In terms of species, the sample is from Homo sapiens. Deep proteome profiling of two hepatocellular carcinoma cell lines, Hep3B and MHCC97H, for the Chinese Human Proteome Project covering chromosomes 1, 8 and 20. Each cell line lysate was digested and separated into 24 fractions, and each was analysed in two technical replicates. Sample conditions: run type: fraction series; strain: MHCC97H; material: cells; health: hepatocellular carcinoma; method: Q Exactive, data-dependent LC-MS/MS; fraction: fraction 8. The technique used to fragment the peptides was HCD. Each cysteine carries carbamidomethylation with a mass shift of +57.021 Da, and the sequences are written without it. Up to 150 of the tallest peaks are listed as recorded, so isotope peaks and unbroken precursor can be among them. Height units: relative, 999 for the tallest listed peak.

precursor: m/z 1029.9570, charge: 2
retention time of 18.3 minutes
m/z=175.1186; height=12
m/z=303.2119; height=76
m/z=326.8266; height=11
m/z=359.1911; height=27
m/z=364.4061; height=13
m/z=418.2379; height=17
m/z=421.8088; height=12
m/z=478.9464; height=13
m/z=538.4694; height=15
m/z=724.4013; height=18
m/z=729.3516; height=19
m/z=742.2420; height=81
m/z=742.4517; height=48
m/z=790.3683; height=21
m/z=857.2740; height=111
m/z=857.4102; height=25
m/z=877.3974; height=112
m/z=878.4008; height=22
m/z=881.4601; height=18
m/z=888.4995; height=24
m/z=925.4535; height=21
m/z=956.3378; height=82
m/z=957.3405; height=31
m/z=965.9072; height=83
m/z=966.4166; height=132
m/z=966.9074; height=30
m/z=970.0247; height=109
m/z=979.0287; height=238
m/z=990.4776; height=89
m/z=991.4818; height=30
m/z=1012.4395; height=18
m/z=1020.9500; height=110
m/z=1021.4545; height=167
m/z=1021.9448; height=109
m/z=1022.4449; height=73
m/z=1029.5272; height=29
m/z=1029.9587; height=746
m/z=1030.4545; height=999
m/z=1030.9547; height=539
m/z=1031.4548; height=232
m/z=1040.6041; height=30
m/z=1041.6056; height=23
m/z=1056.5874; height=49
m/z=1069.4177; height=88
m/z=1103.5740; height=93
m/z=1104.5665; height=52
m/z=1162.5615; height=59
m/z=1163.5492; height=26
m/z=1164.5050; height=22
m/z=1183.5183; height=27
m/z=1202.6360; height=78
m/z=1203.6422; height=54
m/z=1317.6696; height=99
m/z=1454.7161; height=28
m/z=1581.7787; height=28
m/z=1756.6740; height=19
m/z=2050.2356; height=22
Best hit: CGQ(deam)EEHDVLLSNEEDRK - 99%
Modified residues: deamidation on Q3; Precursor mass error: +1.7 ppm; Intensity explained: 27%; Bond coverage: 9 of 16; Protein: Testin (TES, Q9UGI8); Location: 46-62; Organism: Homo sapiens; Order not shown by the fragments: C1-E5, N12-E14, R16-K17
Peak annotations: y2 (303.2119), y3 (418.2379), b6 (742.2420), y6 (790.3683), b7 (857.2740), y7 (877.3974), y7 iso1 (878.4008), b8 (956.3378), b8 iso1 (957.3405), y8 (990.4776), y8 iso1 (991.4818), prec-H2O++ (1020.9500), prec-NH3++ (1021.4545), b9 (1069.4177), y9 (1103.5740), b10-H2O (1164.5050), y10 (1202.6360), y10 iso1 (1203.6422), y11 (1317.6696), y12 (1454.7161), b15 (1756.6740)